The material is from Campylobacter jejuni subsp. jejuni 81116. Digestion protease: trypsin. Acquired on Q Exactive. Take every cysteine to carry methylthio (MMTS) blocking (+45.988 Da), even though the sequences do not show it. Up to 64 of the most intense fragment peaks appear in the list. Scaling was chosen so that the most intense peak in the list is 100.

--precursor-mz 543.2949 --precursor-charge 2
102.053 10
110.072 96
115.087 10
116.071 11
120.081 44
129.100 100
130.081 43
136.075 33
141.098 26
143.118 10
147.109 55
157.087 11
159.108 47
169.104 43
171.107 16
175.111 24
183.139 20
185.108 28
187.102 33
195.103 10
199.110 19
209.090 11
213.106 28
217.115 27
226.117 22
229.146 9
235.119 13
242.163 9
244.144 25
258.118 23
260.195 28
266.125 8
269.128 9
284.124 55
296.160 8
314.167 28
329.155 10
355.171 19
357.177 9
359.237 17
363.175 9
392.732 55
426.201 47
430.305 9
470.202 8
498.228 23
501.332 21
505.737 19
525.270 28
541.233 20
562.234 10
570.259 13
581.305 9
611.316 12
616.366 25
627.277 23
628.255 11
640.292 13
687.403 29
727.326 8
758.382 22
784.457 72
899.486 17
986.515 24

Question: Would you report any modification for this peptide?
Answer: No.

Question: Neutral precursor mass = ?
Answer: Take the m/z, subtract 1.00728, multiply what remains by 2, and you get 1084.575 Da.

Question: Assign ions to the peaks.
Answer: [(260.195, "y(2) +LK"), (430.305, "y(4) +AV"), (616.366, "y(6) +DA"), (687.403, "y(7) +A"), (784.457, "y(8) +P"), (392.732, "y(8)++"), (899.486, "y(9) +D"), (986.515, "y(10) +S"), (727.326, "b(8)"), (284.124, "b(3)-H2O"), (357.177, "DAAV internal"), (426.201, "PADAA internal"), (525.270, "PADAAV internal")]

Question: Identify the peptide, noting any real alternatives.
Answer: VSDPADAAVLK
P(correct): 99%